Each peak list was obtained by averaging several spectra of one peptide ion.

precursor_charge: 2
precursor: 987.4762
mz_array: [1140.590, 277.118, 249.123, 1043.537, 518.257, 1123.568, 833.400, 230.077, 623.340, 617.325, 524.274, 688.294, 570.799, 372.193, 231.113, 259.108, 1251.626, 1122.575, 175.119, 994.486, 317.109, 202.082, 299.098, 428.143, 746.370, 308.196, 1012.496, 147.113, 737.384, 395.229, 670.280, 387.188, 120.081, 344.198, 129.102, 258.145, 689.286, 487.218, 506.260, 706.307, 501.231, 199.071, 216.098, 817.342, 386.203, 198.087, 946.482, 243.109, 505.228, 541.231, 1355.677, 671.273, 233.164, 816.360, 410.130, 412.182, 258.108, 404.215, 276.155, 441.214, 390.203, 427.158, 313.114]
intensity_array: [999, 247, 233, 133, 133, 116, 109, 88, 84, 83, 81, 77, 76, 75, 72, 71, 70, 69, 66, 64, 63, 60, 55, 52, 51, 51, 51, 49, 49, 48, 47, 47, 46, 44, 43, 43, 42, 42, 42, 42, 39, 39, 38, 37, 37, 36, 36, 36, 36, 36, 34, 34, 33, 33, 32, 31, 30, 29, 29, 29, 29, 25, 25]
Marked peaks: 147.113 -> y1 +K, 276.155 -> y2 +E, 404.215 -> y3 +Q, 518.257 -> y4 +N, 617.325 -> y5 +V, 746.370 -> y6 +E, 833.400 -> y7 +S, 946.482 -> y8 +L, 1043.537 -> y9 +P, 1140.590 -> y10 +P, 570.799 -> y10(2+), 1355.677 -> y12 +SQ, 277.118 -> b2 +EF, 390.203 -> b3 +I, 505.228 -> b4 +D, 706.307 -> b6 +NS, 129.102 -> y1-H2O, 258.145 -> y2-H2O, 386.203 -> y3-H2O, 387.188 -> y3-NH3, 501.231 -> y4-NH3, 1122.575 -> y10-H2O, 1251.626 -> y11-NH3, 259.108 -> b2-H2O, 372.193 -> b3-H2O, 487.218 -> b4-H2O, 688.294 -> b6-H2O, 816.360 -> b7-H2O, 817.342 -> b7-NH3, 249.123 -> a2, 198.087 -> SQ-H2O internal, 202.082 -> NS internal, 216.098 -> SQ internal, 230.077 -> DN internal, 243.109 -> NQ internal, 258.108 -> QE internal, 299.098 -> DNS-H2O internal, 308.196 -> PPL internal, 317.109 -> DNS internal, 395.229 -> PPLS internal, 524.274 -> PPLSE internal, 623.340 -> PPLSEV internal, 120.081 -> imm. F, 689.286 -> b6-H2O M+1
Putative peptide: EFIDNSQPPLSEVNQEK [0.99]
Formula: C85H132N22O32
Monoisotopic mass: 1972.9378 Da
Matched intensity: 81%
Order taken from the database: E1-F2

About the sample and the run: The sample originates from Escherichia coli. For these spectra the fragmentation method was HCD.